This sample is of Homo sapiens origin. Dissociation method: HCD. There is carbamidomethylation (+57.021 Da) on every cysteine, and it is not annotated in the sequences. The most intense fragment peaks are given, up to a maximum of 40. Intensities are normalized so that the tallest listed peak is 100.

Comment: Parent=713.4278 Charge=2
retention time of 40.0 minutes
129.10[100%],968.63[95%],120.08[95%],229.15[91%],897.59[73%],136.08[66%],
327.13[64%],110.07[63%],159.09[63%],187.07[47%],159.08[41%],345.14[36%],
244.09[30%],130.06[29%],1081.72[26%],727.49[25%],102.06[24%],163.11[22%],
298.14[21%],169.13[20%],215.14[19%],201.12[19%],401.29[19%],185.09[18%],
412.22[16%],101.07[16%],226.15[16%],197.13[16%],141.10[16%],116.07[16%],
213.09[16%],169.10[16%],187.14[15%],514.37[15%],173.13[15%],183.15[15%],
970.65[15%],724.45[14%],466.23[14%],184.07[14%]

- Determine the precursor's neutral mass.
  By the relation M = (m/z − 1.00728) × 2, M is 1424.841 Da.

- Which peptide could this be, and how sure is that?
  DAGTIAGLNVLRII (99%)

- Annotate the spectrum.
  159.08 → a2
187.07 → b2
244.09 → b3
327.13 → b4-18
345.14 → b4
401.29 → y3
514.37 → y4
727.49 → y6
897.59 → y8
968.63 → y9
1081.72 → y10

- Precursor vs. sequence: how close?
  Against the calculated m/z of 713.4248, the error is +4.2 ppm.

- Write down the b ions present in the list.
  b2, b3 and b4.

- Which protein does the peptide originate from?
  Heat shock cognate 71 kDa protein (HSPA8, P11142), residues 160 to 173.